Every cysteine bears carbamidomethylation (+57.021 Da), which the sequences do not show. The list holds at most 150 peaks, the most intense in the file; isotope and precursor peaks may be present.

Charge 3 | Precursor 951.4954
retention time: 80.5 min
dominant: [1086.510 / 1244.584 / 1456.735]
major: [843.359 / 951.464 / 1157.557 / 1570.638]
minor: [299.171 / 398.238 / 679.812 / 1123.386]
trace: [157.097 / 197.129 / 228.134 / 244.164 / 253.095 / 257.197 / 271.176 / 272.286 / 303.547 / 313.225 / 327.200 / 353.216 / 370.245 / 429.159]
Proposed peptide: GVAAVVSPDSELATVVLSAPATAYSHDPK
Chance of being right: 0.90
PTMs: none; Chemical formula: C126H202N32O43; Monoisotopic mass: 2851.4604 Da; Cleavages seen: 9 of 28; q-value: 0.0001; Protein: Dolichyl-diphosphooligosaccharide--protein glycosyltransferase 48 kDa subunit (CHLRE_14g614100v5, A0A2K3CXI7); Species: Chlamydomonas reinhardtii
Ions assigned: 244.164 (y2); 1086.510 (y10); 1157.557 (y11); 1244.584 (y12); 1456.735 (y14); 157.097 (b2); 228.134 (b3); 299.171 (b4); 398.238 (b5); 271.176 (a4); 370.245 (a5); 429.159 (internal-PDSE)

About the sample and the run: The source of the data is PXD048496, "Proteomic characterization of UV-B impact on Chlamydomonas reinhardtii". The sample is from Chlamydomonas reinhardtii. The sample: material: cells, membrane-enriched pellet; treatment: control (UV-B blocked); time: 16 h; medium: High Salt Medium. Proteins were proteolysed with trypsin. The instrument in this experiment was Q Exactive HF.